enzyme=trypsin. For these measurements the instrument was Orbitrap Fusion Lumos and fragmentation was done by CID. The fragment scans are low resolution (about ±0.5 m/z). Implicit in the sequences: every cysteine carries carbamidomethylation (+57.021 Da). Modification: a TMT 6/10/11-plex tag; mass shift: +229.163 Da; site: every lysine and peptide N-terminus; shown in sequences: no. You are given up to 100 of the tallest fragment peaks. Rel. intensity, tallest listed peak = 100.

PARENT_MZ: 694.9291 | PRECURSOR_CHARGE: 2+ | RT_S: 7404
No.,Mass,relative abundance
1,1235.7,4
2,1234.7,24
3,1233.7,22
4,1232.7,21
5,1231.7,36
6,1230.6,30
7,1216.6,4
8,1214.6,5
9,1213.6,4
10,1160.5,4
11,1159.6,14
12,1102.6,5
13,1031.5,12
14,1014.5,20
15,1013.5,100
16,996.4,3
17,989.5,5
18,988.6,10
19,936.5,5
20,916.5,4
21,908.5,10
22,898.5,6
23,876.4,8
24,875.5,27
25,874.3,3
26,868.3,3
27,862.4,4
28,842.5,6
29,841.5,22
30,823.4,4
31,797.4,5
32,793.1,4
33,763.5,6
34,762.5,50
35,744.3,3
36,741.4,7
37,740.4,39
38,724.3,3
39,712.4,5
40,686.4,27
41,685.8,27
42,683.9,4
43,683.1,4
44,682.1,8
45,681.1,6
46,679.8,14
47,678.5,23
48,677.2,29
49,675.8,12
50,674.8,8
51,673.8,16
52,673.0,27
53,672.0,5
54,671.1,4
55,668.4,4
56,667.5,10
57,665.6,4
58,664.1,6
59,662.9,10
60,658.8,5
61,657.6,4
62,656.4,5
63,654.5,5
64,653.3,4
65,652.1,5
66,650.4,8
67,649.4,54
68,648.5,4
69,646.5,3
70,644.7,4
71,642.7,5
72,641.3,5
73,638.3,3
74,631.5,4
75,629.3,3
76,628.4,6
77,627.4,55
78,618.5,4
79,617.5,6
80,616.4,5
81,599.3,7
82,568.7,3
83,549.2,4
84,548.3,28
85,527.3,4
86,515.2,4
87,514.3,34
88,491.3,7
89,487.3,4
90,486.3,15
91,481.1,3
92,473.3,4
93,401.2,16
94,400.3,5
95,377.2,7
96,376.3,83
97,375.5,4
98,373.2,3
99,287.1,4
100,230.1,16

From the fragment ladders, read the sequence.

The precursor at m/z 694.9291, charge 2+, has a neutral mass of 1387.844 Da.

The y ions, taken from the C-terminus, build up from water plus a proton (19.018):
y1 376.3: +357.3 = K(+229.16)
y2 491.3: +115.0 = D
y3 548.3: +57.0 = G
y4 649.4: +101.1 = T
y5 762.5: +113.1 = L/I
y6 875.5: +113.0 = L/I
y7 988.6: +113.1 = L/I
y8 1102.6: +114.0 = N
Spacing between the final y ion and MH+: 286.3 = G with the terminal +229.16

b ladder as read from the N-terminus, with a proton (1.007) as the base:
b1 287.1: +286.1 = G with the terminal +229.16
b2 401.2: +114.1 = N
b3 514.3: +113.1 = L/I
b4 627.4: +113.1 = L/I
b5 740.4: +113.0 = L/I
b6 841.5: +101.1 = T
b7 898.5: +57.0 = G
b8 1013.5: +115.0 = D
From: last b ion; to: whole peptide (MH+ - H2O); difference: 357.3 = K(+229.16)

Peptide matched to the spectrum: GNLLLTGDK, computed mass 1387.844 Da. Telling L from I takes more than these masses.

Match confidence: secure
Marked peaks:
  287.1 b1
  373.2 a2
  376.3 y1
  377.2 y1 isotope
  401.2 b2
  473.3 y2-H2O
  486.3 a3
  491.3 y2
  514.3 b3
  515.2 b3 isotope
  548.3 y3
  549.2 y3 isotope
  599.3 a4
  627.4 b4
  628.4 b4 isotope
  649.4 y4
  650.4 y4 isotope
  685.8 precursor-H2O++
  712.4 a5
  740.4 b5
  741.4 b5 isotope
  762.5 y5
  763.5 y5 isotope
  841.5 b6
  842.5 b6 isotope
  875.5 y6
  876.4 y6 isotope
  898.5 b7
  988.6 y7
  989.5 y7 isotope
  996.4 b8-NH3
  1013.5 b8
  1014.5 b8 isotope
  1102.6 y8